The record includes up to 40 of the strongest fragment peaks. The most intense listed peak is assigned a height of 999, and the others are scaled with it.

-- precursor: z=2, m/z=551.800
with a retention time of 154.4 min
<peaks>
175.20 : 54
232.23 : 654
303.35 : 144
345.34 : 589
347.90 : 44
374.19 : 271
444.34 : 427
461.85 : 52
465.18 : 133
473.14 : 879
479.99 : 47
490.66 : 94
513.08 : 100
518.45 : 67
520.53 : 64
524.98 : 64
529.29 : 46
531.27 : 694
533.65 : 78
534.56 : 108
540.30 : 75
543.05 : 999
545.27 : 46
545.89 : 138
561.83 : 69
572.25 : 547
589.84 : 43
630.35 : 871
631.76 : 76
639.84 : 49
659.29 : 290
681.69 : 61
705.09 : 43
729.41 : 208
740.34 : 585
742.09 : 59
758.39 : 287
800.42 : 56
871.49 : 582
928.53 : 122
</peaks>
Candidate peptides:
- (ac)-MEAVVSVLGR | 99%
Elemental formula: C47H83N13O15S
Calculated monoisotopic mass: 1101.5852 Da
Intensity explained: 85%
Backbone bonds with an ion: 9 of 9
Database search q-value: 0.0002
Protein match: Membrane bound O-acyl transferase family protein (PAPYR_6529, A0ABQ8UHG5)
Protein's organism: Paratrimastix pyriformis
Measured neutral mass: 1101.585 Da
Peaks accounted for:
<peaks>
175.20 : 54 [y1]
232.23 : 654 [y2]
303.35 : 144 [b2]
345.34 : 589 [y3]
347.90 : 44 [?]
374.19 : 271 [b3]
444.34 : 427 [y4]
461.85 : 52 [?]
465.18 : 133 [y9++]
473.14 : 879 [b4]
479.99 : 47 [?]
490.66 : 94 [?]
513.08 : 100 [?]
518.45 : 67 [?]
520.53 : 64 [?]
524.98 : 64 [?]
529.29 : 46 [?]
531.27 : 694 [y5]
533.65 : 78 [?]
534.56 : 108 [?]
540.30 : 75 [?]
543.05 : 999 [p-H2O++]
545.27 : 46 [?]
545.89 : 138 [?]
561.83 : 69 [?]
572.25 : 547 [b5]
589.84 : 43 [?]
630.35 : 871 [y6]
631.76 : 76 [?]
639.84 : 49 [?]
659.29 : 290 [b6]
681.69 : 61 [?]
705.09 : 43 [?]
729.41 : 208 [y7]
740.34 : 585 [b7-H2O]
742.09 : 59 [?]
758.39 : 287 [b7]
800.42 : 56 [y8]
871.49 : 582 [b8]
928.53 : 122 [b9]
</peaks>

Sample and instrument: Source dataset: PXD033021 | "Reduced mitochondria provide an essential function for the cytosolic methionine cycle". The sample analysed here came from Paratrimastix pyriformis. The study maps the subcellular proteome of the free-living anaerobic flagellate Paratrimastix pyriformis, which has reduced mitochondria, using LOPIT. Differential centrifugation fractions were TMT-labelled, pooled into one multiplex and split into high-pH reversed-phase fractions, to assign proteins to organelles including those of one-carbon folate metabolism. The sample: material: cells; tmt channels: differential centrifugation subcellular fractions (LOPIT). enzyme=trypsin. Setup: Orbitrap Fusion, CID. Fragment tolerance: 0.5 m/z.